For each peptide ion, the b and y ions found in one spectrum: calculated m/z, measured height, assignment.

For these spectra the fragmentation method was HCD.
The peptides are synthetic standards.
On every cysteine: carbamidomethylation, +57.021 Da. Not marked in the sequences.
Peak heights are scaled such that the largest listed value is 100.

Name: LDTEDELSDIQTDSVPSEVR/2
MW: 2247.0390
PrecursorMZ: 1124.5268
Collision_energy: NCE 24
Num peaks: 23
175.119 4 y(1)
229.118 2 b(2)
274.187 4 y(2)
330.166 2 b(3)
490.262 2 y(4)
574.235 3 b(5)
587.315 100 y(5)
686.383 9 y(6)
703.278 10 b(6)
773.415 11 y(7)
816.362 9 b(7)
888.442 9 y(8)
903.394 5 b(8)
989.490 20 y(9)
1018.421 13 b(9)
1117.548 27 y(10)
1131.505 10 b(10)
1230.632 8 y(11)
1259.564 4 b(11)
1345.659 12 y(12)
1432.691 20 y(13)
1545.776 8 y(14)
1661.739 4 b(15)

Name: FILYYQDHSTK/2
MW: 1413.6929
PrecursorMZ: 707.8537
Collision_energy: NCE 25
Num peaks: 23
147.113 4 y(1)
248.160 4 y(2)
261.160 83 b(2)
335.193 7 y(3)
374.244 33 b(3)
439.704 5 y(7)^2+
472.251 13 y(4)
521.235 16 y(8)^2+
537.307 6 b(4)
577.777 88 y(9)^2+
587.278 12 y(5)
634.320 16 y(10)^2+
700.370 2 b(5)
715.337 19 y(6)
828.429 1 b(6)
878.400 64 y(7)
943.456 2 b(7)
1041.464 86 y(8)
1080.515 4 b(8)
1154.548 100 y(9)
1167.547 2 b(9)
1267.632 2 y(10)
1268.595 2 b(10)

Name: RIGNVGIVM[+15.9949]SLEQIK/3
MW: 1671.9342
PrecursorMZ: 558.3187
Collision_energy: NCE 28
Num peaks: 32
147.113 12 y(1)
260.197 6 y(2)
270.666 5 b(5)^2+
299.177 16 b(6)^2+
355.719 8 b(7)^2+
359.211 1 y(6)^2+
388.255 6 y(3)
405.253 7 b(8)^2+
432.728 9 y(7)^2+
441.257 18 b(4)
478.771 4 b(9)^2+
482.263 21 y(8)^2+
517.298 16 y(4)
522.287 2 b(10)^2+
538.805 1 y(9)^2+
540.325 7 b(5)
578.829 1 b(11)^2+
597.347 85 b(6)
630.382 12 y(5)
643.350 1 b(12)^2+
707.380 1 b(13)^2+
710.431 100 b(7)
717.414 52 y(6)
763.922 1 b(14)^2+
809.499 24 b(8)
864.450 53 y(7)
956.535 3 b(9)
963.518 24 y(8)
1043.567 2 b(10)
1076.602 2 y(9)
1133.623 1 y(10)
1156.651 1 b(11)

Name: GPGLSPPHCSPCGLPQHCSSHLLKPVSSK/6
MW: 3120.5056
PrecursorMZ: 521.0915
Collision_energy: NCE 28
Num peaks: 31
147.113 7 y(1)
155.081 17 b(2)
212.103 14 b(3)
234.145 4 y(2)
259.153 5 y(5)^2+
321.177 8 y(3)
325.187 7 b(4)
412.219 6 b(5)
436.284 3 y(8)^2+
452.211 3 b(9)^2+
493.929 8 y(13)^3+
495.727 10 b(10)^2+
504.814 2 y(9)^2+
517.298 25 y(5)
548.330 2 y(10)^2+
568.966 100 y(15)^3+
606.325 2 b(7)
624.268 6 b(12)^2+
625.668 9 y(17)^3+
645.393 6 y(6)
652.779 10 b(13)^2+
671.861 10 y(12)^2+
711.363 11 y(19)^3+
740.390 25 y(13)^2+
804.420 2 y(14)^2+
852.946 19 y(15)^2+
871.561 6 y(8)
871.754 3 y(23)^3+
903.414 2 b(9)
937.999 2 y(17)^2+
990.446 3 b(10)

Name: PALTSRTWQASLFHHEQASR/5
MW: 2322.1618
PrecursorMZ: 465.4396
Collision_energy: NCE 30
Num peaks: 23
169.097 44 b(2)
175.119 17 y(1)
262.151 9 y(2)
282.181 16 b(3)
333.188 33 y(3)
337.830 7 y(8)^3+
364.178 32 y(6)^2+
404.535 7 y(10)^3+
432.707 97 y(7)^2+
457.248 32 b(8)^2+
461.247 19 y(4)
506.241 77 y(8)^2+
521.277 46 b(9)^2+
556.796 24 b(10)^2+
562.783 39 y(9)^2+
590.289 47 y(5)
606.299 66 y(10)^2+
641.818 40 y(11)^2+
647.654 9 y(16)^3+
681.337 24 y(17)^3+
727.348 100 y(6)
864.407 20 y(7)
913.489 9 b(8)

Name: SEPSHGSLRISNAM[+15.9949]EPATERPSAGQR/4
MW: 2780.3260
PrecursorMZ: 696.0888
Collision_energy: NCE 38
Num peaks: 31
175.119 21 y(1)
217.082 28 b(2)
308.164 5 y(6)^2+
314.135 2 b(3)
360.199 3 y(3)
386.215 19 y(7)^2+
390.539 4 y(11)^3+
431.236 2 y(4)
450.736 4 y(8)^2+
476.236 1 b(9)^2+
501.260 3 y(9)^2+
506.244 1 y(14)^3+
518.268 3 y(5)
536.778 4 y(10)^2+
576.294 7 b(11)^2+
585.305 100 y(11)^2+
615.321 31 y(6)
633.315 3 b(12)^2+
649.826 14 y(12)^2+
668.834 2 b(13)^2+
700.692 2 y(19)^3+
723.344 4 y(13)^2+
729.703 7 y(20)^3+
748.710 57 y(21)^3+
758.862 3 y(14)^2+
784.373 5 b(22)^3+
794.396 19 y(22)^3+
823.407 19 y(23)^3+
855.758 24 y(24)^3+
859.400 3 y(16)^2+
915.942 2 y(17)^2+

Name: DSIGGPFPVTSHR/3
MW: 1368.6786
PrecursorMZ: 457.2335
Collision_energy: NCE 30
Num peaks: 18
175.119 10 y(1)
203.066 8 b(2)
312.178 1 y(2)
316.150 1 b(3)
348.693 21 y(6)^2+
399.210 5 y(3)
422.227 3 y(7)^2+
430.193 1 b(5)
470.754 7 y(8)^2+
499.264 10 y(9)^2+
500.258 24 y(4)
527.775 11 y(10)^2+
584.317 3 y(11)^2+
599.326 11 y(5)
674.314 1 b(7)
696.379 100 y(6)
843.447 9 y(7)
1054.543 2 y(10)